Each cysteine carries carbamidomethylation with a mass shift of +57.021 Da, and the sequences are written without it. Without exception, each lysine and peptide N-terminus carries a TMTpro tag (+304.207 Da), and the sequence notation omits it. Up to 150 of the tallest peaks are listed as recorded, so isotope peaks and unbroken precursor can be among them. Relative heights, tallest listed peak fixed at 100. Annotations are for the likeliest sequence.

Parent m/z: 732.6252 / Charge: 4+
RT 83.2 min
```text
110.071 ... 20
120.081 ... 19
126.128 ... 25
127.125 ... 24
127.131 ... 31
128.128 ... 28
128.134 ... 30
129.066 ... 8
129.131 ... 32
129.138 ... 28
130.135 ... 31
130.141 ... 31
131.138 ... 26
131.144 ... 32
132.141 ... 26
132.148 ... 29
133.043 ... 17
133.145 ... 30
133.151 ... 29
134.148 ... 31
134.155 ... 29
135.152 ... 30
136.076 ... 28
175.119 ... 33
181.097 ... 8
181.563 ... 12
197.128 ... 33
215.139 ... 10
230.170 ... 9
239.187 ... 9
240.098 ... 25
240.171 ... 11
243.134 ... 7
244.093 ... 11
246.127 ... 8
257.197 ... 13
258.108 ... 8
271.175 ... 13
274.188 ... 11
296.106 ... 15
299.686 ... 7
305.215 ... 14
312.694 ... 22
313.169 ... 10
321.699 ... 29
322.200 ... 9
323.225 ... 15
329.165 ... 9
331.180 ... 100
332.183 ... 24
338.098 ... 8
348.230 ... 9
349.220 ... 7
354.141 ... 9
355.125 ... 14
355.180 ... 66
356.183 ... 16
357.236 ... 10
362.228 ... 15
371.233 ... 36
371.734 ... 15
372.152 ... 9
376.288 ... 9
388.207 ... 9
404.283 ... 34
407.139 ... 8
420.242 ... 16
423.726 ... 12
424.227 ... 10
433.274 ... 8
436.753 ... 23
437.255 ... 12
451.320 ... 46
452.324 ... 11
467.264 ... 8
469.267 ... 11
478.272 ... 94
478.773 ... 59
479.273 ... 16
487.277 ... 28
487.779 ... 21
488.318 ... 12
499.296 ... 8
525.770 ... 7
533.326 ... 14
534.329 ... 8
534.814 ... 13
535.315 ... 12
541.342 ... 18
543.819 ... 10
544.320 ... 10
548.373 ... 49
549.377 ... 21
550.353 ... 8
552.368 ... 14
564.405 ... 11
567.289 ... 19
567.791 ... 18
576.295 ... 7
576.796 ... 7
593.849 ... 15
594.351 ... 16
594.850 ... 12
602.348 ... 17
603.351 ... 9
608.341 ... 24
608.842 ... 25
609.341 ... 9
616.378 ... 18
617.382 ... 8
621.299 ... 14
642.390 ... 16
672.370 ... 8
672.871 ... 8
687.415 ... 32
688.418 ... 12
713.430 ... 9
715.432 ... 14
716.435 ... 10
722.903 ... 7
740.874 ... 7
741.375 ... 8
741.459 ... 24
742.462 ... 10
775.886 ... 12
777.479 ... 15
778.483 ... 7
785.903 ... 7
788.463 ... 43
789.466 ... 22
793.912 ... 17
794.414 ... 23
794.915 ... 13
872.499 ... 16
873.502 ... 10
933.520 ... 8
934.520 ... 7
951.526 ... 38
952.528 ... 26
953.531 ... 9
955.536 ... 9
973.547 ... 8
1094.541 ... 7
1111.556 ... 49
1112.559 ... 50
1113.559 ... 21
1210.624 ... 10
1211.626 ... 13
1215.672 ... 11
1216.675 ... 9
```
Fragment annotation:
175.12: y1
274.19: y2
488.32: y4
616.38: y5
687.42: y6
788.46: y7
951.53: y8
1111.56: y9
1210.62: y10
404.28: b1
541.34: b2
271.18: b2^2+
642.39: b3
321.70: b3^2+
741.46: b4
371.23: b4^2+
872.50: b5
436.75: b5^2+
973.55: b6
487.28: b6^2+
543.82: b7^2+
1215.67: b8
608.34: b8^2+
672.37: b9^2+
793.91: b11^2+
299.69: y5-H2O^2+
933.52: y8-H2O
467.26: y8-H2O^2+
312.69: b3-H2O^2+
362.23: b4-H2O^2+
955.54: b6-H2O
478.27: b6-H2O^2+
534.81: b7-H2O^2+
376.29: a1
197.13: internal-TL-H2O
215.14: internal-TL
240.10: internal-EQ-H2O
243.13: internal-LE
244.09: internal-QD
258.11: internal-EQ
372.15: internal-QQD
110.07: imm. H
133.04: imm. C(cam)
136.08: imm. Y
305.22: cleaved tag
126.13: reporter ion
127.13: reporter ion
127.13: reporter ion
128.13: reporter ion
128.13: reporter ion
129.13: reporter ion
129.14: reporter ion
130.14: reporter ion
130.14: reporter ion
131.14: reporter ion
131.14: reporter ion
132.14: reporter ion
132.15: reporter ion
133.15: reporter ion
133.15: reporter ion
134.15: reporter ion
134.16: reporter ion
135.15: reporter ion
322.20: b3^2+ isotope
371.73: b4^2+ isotope
437.26: b5^2+ isotope
478.77: b6-H2O^2+ isotope
479.27: b6-H2O^2+ 2nd isotope
487.78: b6^2+ isotope
535.32: b7-H2O^2+ isotope
544.32: b7^2+ isotope
608.84: b8^2+ isotope
609.34: b8^2+ 2nd isotope
617.38: y5 isotope
672.87: b9^2+ isotope
688.42: y6 isotope
742.46: b4 isotope
789.47: y7 isotope
794.41: b11^2+ isotope
794.92: b11^2+ 2nd isotope
873.50: b5 isotope
934.52: y8-H2O isotope
952.53: y8 isotope
953.53: y8 2nd isotope
1112.56: y9 isotope
1113.56: y9 2nd isotope
1211.63: y10 isotope
1216.68: b8 isotope
Proposed sequence: VHTVMTLEQQDMVCYTAQTLVR (0.99)
Molecular formula: C119[13C]7H208N32[15N]2O39S3; Theoretical neutral mass: 2926.4676 Da; Precursor mass error: +1.4 ppm; Backbone bonds with an ion: 19 of 21; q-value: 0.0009; Species: Homo sapiens; Precursor neutral mass: 2926.472 Da

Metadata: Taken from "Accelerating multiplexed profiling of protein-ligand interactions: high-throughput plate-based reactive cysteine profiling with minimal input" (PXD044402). This sample is of Homo sapiens origin. The sample was digested using trypsin. Setup: Orbitrap Eclipse, HCD.